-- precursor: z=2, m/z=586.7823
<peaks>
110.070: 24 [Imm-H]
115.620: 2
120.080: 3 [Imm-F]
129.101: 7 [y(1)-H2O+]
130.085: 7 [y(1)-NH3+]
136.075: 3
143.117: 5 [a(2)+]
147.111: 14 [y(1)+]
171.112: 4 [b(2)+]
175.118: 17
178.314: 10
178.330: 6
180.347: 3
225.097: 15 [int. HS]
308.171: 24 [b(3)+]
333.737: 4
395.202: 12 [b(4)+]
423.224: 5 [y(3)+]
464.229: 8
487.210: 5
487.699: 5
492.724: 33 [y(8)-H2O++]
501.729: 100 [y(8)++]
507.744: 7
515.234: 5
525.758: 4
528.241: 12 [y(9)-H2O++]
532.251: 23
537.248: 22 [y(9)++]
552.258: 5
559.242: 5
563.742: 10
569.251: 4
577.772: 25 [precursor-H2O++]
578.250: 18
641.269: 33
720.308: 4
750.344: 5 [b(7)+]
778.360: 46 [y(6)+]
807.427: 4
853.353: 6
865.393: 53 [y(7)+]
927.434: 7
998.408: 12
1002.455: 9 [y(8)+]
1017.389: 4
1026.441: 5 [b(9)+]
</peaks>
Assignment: VAHSPEEFEK (99%)
Modifications: none; Calculated monoisotopic mass: 1171.5510 Da; Precursor mass error: -0.8 ppm; Bonds covered: 6 of 9; From protein: Pre-mRNA-splicing factor CEF1 (FGENESH: predicted gene_3.423, A0A0K3CFY4); Taxon: Rhodotorula toruloides; Neutral mass: 1171.550 Da; Cleavage: one end was not made by the enzyme

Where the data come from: The study covers Yarrowia lipolytica and Rhodotorula toruloides. Experimental condition: strain: IFO0880; material: cells; method: label-free data-dependent acquisition, Orbitrap Fusion Lumos. The peptides come from proteins digested with trypsin. MS2 fragmentation method: HCD.